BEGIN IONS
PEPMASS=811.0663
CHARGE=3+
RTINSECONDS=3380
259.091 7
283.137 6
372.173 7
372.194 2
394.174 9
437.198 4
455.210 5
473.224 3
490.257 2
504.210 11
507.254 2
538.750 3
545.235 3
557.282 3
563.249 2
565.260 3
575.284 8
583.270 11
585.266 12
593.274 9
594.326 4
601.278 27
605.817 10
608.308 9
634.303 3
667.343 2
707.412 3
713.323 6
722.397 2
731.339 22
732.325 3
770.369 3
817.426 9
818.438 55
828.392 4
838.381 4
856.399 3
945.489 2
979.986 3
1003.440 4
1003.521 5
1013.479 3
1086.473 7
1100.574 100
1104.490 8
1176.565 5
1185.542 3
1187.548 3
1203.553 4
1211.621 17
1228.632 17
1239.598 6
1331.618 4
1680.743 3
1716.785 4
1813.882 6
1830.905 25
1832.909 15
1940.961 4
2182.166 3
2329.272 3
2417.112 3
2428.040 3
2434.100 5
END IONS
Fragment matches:
* 259.09 = b2
* 283.14 = QPG internal
* 372.17 = b3
* 394.17 = y3
* 455.21 = b4-H2O
* 473.22 = b4
* 504.21 = PASM[Oxidation]T internal
* 507.25 = y4
* 583.27 = b5-H2O
* 594.33 = PGQPLT internal
* 601.28 = b5
* 605.82 = y11-H2O 2+
* 608.31 = y5
* 818.44 = y7
* 838.38 = b8-H2O
* 856.40 = b8
* 979.99 = y18 2+
* 1003.44 = b9
* 1003.52 = y9
* 1086.47 = b10-H2O
* 1100.57 = y10
* 1104.49 = b10
* 1185.54 = b11-H2O
* 1203.55 = b11
* 1211.62 = y11-NH3
* 1228.63 = y11
* 1331.62 = b12
* 1813.88 = y17-NH3
* 1830.91 = y17
* 1940.96 = y18-H2O
Likeliest peptide: EELTQPASM[Oxidation]TVQPGQPLTISC[Carbamidomethyl]K
Confidence: 0.99
Chemical formula: C102H171N27O37S2
Calculated mass: 2430.1771 Da
Backbone bonds with an ion: 14 of 21
Precursor neutral mass: 2430.177 Da
Order taken from the database: P6-S8, G14-Q15, P16-L17, S20-K22

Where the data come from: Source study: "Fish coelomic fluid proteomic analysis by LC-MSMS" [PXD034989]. Proteolytic enzyme: trypsin. Mass spectrometer used: timsTOF Pro.